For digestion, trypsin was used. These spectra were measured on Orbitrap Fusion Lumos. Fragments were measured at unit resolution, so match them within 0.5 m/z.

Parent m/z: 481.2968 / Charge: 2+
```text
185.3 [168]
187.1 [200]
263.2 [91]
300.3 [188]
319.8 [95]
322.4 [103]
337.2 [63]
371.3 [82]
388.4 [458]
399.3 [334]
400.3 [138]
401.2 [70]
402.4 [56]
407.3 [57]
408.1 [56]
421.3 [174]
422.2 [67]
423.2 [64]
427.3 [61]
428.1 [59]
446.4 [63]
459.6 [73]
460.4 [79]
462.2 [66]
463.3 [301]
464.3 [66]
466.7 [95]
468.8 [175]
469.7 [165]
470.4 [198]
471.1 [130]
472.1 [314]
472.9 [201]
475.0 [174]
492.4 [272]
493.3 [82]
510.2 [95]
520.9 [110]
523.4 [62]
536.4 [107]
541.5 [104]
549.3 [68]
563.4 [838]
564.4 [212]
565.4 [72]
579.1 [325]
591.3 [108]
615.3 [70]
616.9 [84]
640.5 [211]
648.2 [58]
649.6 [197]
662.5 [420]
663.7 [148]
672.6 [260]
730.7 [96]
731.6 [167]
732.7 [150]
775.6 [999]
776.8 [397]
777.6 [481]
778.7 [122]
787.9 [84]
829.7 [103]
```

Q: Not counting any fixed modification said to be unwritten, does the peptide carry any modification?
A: Modifications to report: none.

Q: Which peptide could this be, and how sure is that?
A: SVLVAAVFR
Probability correct: 99%

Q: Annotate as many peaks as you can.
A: {"y_7": 775.6, "y_5": 563.4, "y_7 2+": 388.4, "y_6": 662.5, "b_4": 399.3, "prec-H2O 2+": 472.1, "y_4": 492.4, "y_5 isotope": 564.4, "b_7": 640.5, "b_2": 187.1, "b_5": 470.4, "b_3": 300.3, "y_3": 421.3, "y_6 isotope": 663.7, "b_6": 541.5, "y_4 isotope": 493.3, "a_4": 371.3, "y_3 isotope": 422.2, "b_6-H2O": 523.4}

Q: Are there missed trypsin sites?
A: The peptide contains none.

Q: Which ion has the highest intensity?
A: For m/z 775.6, the assignment is y_7: the last 7 residues (LVAAVFR), charge 1+.